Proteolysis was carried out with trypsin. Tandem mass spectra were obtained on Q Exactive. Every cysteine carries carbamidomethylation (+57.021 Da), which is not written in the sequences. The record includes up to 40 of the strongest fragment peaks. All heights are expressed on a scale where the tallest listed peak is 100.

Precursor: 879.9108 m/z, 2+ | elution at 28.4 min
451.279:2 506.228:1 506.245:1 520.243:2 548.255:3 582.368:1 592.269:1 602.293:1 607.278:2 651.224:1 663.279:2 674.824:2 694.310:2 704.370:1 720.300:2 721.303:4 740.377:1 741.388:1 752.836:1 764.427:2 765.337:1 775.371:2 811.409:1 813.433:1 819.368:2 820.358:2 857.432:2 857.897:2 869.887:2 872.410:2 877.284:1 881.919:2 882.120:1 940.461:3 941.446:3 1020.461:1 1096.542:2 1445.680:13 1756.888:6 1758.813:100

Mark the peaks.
[(740.38, "y6+"), (811.41, "y7+"), (940.46, "y8+"), (1096.54, "y10+"), (674.82, "y12++"), (1445.68, "y13+"), (548.26, "b5+"), (663.28, "b6+"), (720.30, "b7+"), (819.37, "b8+"), (1758.81, "prec+")]

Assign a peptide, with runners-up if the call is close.
[Gln->pyro-Glu]-QTTPHDGVEATGMYIR
Confidence: 99%
Other possibilities: n/a

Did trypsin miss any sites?
The peptide contains none.

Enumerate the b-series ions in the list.
b5, b6, b7 and b8.

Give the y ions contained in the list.
y6, y7, y8, y10, y12 and y13.